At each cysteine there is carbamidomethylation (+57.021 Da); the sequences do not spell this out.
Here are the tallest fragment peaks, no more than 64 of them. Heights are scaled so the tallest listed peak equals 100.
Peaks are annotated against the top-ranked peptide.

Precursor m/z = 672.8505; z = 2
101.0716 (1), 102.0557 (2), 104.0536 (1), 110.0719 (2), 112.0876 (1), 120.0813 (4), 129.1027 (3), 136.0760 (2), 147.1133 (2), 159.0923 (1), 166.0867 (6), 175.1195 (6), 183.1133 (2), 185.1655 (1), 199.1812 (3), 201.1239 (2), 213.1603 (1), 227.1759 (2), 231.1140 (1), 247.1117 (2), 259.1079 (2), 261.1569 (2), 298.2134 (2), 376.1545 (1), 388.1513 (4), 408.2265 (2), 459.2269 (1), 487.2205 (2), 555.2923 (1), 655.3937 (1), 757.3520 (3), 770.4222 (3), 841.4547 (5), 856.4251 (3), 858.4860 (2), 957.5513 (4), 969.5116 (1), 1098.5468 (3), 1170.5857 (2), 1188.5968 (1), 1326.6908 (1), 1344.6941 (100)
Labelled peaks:
175.1195,y1 +R
858.4860,y7
957.5513,y8 +V
259.1079,b2 +[Gln->pyro-Glu]-QF
388.1513,b3 +E
487.2205,b4 +V
1170.5857,b10
655.3937,y5-NH3
770.4222,y6-NH3
841.4547,y7-NH3
231.1140,a2
459.2269,a4
1344.6941,p
101.0716,imm Q
102.0557,imm E
112.0876,imm R-NH3
120.0813,imm F
Top hit: [Gln->pyro-Glu]-QFEVADEVLRR, 0.90
Mods: cyclisation to pyroglutamate on the N-terminus; Calculated monoisotopic mass: 1343.6834 Da; Error: +2.3 ppm; Share of listed intensity explained: 74%; Backbone bonds with an ion: 4 of 10; Protein: 40S ribosomal protein S6 (Tb09.244.2630, Q38CX3); Position in protein: 15-25; Organism: Trypanosoma brucei; Order not fixed by the main ion series: Q1-F2, A5-R10

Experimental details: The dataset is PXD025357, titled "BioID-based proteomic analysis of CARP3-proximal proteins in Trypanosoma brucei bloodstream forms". Organism(s): Trypanosoma brucei. Sample details: material: cells; time: bloodstream form. Peptides were produced with trypsin as the protease. Instrument | Q Exactive. Multiply charged fragments may be listed at their singly charged m/z, since the data were charge-deconvoluted.